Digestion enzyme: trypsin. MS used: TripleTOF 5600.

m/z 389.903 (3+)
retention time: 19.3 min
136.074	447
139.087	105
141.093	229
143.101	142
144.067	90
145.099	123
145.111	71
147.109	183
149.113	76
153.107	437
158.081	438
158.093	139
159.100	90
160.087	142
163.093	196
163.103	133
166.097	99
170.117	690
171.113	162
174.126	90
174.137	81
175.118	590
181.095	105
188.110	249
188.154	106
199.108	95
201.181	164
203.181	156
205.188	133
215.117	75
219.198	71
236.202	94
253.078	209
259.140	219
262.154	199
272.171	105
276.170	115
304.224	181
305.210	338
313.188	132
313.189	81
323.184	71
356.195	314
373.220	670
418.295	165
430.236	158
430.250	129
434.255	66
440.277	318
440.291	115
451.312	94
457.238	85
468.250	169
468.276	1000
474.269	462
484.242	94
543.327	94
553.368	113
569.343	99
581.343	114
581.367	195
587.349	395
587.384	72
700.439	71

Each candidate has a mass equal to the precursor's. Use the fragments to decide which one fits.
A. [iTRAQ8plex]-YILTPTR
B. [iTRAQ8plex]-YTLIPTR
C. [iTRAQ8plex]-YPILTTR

Answer: A
Matched b and y fragment ions: 8 for A, 5 for B and 4 for C.

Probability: 99%
Peaks accounted for: 136.074 imm. Y, 158.093 y_1-NH3, 171.113 internal TP-CO, 175.118 y_1, 199.108 internal TP, 259.140 y_2-NH3, 276.170 y_2, 356.195 y_3-NH3, 373.220 y_3, 440.277 a_1, 457.238 y_4-NH3, 468.276 b_1, 474.269 y_4, 553.368 a_2, 569.343 y_5-H2O, 581.367 b_2, 587.349 y_5, 700.439 y_6